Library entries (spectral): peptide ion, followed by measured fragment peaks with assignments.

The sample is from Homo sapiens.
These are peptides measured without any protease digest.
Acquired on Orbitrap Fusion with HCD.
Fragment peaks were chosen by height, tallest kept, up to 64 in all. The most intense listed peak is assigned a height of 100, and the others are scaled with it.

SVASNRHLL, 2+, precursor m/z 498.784
84.044 : 3,
84.081 : 9,
86.096 : 32 (imm L/I),
87.055 : 6 (imm N),
90.051 : 3,
110.071 : 15 (imm H),
112.087 : 3 (imm R-NH3),
113.071 : 3,
114.091 : 10 (y1-H2O),
120.081 : 4,
124.039 : 11,
129.102 : 18,
132.102 : 3 (y1),
159.076 : 3 (internal AS),
159.113 : 100 (a2),
173.483 : 13,
187.108 : 32 (b2),
193.082 : 2,
205.064 : 3,
207.060 : 3,
217.108 : 2,
223.155 : 3 (internal HL-CO),
245.186 : 6 (y2),
251.151 : 3 (internal HL),
258.145 : 4 (b3),
326.189 : 2,
341.157 : 2,
362.697 : 11,
376.694 : 8 (b7²⁺),
382.245 : 4 (y3),
389.240 : 3,
401.223 : 3,
405.733 : 8 (y7²⁺),
419.240 : 4,
429.221 : 12 (internal ASNR),
433.236 : 11 (b8²⁺),
442.243 : 4,
454.227 : 4,
455.268 : 5 (y8²⁺),
466.204 : 3,
466.704 : 4,
481.244 : 3,
489.252 : 3,
489.749 : 4,
489.787 : 2,
521.258 : 4,
538.286 : 4,
538.346 : 3 (y4),
544.570 : 3,
566.281 : 7,
568.742 : 4,
615.323 : 6 (b6),
648.381 : 3,
652.387 : 3 (y5),
679.362 : 3,
697.376 : 6,
724.385 : 4 (a7),
739.422 : 21 (y6),
752.380 : 18 (b7),
789.457 : 3,
791.461 : 3,
792.450 : 3 (y7-H2O),
793.441 : 5,
810.458 : 70 (y7)
Est. probability: 0.99